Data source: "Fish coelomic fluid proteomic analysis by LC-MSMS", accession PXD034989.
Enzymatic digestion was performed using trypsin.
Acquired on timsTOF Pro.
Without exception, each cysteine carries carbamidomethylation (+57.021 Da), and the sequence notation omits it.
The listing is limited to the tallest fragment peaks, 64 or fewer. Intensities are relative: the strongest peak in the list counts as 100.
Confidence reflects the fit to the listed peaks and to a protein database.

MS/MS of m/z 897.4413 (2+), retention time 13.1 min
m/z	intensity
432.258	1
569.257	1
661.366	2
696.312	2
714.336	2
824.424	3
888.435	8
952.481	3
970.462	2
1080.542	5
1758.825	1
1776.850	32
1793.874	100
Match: QKEEAQQQYTQAVSR
Chance of being right: 0.90
Formula: C74H120N24O28; Calculated monoisotopic mass: 1792.8704 Da; Matched intensity: 78%; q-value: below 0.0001; Residues the ladder does not order: Q1-Q6, T10-Q11, A12-R15
Matched peaks:
m/z 432.258: y4
m/z 569.257: b5-NH3
m/z 661.366: y6
m/z 714.336: b6
m/z 824.424: y7
m/z 888.435: parent-H2O++
m/z 952.481: y8
m/z 970.462: b8
m/z 1080.542: y9
m/z 1793.874: parent